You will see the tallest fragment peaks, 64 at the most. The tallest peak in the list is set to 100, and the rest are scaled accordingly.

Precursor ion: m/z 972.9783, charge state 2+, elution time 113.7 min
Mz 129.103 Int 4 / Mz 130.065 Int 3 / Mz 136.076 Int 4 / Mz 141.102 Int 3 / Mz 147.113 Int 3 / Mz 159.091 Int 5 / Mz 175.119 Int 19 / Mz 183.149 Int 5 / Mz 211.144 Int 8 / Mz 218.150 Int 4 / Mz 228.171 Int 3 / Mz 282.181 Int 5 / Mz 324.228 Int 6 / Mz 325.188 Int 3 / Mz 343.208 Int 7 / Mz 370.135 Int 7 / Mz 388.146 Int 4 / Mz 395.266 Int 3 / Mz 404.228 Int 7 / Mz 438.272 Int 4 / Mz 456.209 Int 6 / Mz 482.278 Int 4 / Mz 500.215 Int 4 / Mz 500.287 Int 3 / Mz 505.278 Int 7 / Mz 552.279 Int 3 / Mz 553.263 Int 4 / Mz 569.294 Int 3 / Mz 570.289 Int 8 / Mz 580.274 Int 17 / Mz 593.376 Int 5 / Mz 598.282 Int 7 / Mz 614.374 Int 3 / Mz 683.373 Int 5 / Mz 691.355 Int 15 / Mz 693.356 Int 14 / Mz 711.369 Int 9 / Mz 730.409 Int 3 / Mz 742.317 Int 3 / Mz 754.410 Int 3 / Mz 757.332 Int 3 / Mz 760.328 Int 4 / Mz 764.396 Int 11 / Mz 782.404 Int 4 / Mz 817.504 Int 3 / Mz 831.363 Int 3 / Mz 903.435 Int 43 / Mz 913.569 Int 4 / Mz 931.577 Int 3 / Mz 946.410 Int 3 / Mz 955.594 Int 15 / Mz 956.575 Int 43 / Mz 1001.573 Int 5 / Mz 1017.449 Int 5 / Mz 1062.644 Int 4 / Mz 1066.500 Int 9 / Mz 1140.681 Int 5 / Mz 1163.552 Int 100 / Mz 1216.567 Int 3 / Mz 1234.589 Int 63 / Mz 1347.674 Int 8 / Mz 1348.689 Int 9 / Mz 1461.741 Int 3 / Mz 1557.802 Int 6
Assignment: TGN[Deamidated]GGPLLAPYPDWTWAK [95%]
Theoretical neutral mass: 1943.9418 Da; Precursor error: +0.1 ppm; Share of listed intensity explained: 71%; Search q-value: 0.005; From protein: Major royal jelly protein 8 (Mrjp8, A0A8U1C100); Location: 95-112; Taxon: Apis mellifera; Residues whose order the peaks leave open: T1-G5, P6-L7, P12-D13
Assigned peaks: 129.103 = y1-H2O+; 136.076 = immonium Y; 147.113 = y1+; 159.091 = immonium W; 183.149 = PL-CO internal; 211.144 = PL internal; 218.150 = y2+; 282.181 = LAP internal; 324.228 = PLL internal; 325.188 = GGPL internal; 370.135 = b5-H2O+; 388.146 = b5+; 395.266 = PLLA internal; 404.228 = y3+; 500.215 = PDWT internal; 505.278 = y4+; 570.289 = a7+; 580.274 = b7-H2O+; 598.282 = b7+; 683.373 = a8+; 691.355 = y5+; 693.356 = b8-H2O+; 711.369 = b8+; 754.410 = a9+; 757.332 = PDWTWA internal; 760.328 = PYPDWT internal; 764.396 = b9-H2O+; 782.404 = b9+; 903.435 = y7+; 1066.500 = y8+; 1163.552 = y9+; 1234.589 = y10+; 1347.674 = y11+; 1348.689 = y11+ isotope; 1557.802 = y13+

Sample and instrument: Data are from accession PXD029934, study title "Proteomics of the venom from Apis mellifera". The sample is from Apis mellifera. Proteo-transcriptomic and comparative genomic study of the origin of bee venom genes across hymenopteran genomes. This dataset holds a single shotgun proteomics run of crude honeybee venom used to validate transcriptome-predicted venom proteins. Recorded for this sample: material: crude venom. The protein sample was treated with trypsin for digestion. The mass spectrometer used for acquisition was Q Exactive HF-X.